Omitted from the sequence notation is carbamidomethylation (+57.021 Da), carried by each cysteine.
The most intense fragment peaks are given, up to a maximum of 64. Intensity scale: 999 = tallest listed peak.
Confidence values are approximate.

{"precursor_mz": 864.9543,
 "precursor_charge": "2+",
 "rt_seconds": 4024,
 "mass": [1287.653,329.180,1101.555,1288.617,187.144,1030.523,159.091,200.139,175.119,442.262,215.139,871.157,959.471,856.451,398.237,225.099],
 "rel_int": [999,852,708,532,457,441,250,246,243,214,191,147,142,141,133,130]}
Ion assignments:
175.119 → y1
1030.523 → y9
1101.555 → y10
1287.653 → y11
215.139 → b2
329.180 → b3
442.262 → b4
187.144 → a2
856.451 → precursor-NH3++
159.091 → immonium W
Candidate: TLNIWAANLEANKDR
Confidence in the match: 0.90
PTMs: none | Calculated mass: 1727.8955 Da | Mass error: -0.8 ppm | Intensity explained: 77% | Bonds covered: 6 of 14 | Measured neutral mass: 1727.894 Da

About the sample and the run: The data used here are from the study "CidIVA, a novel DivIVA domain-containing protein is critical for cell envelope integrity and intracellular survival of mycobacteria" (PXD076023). Experimental condition: organism: Mycobacterium smegmatis; material: cell lysate immunoprecipitate; treatment: anti-FLAG pull-down; time: 12 h growth. Peptides were generated by digestion with trypsin. Acquired on orbitrap with HCD.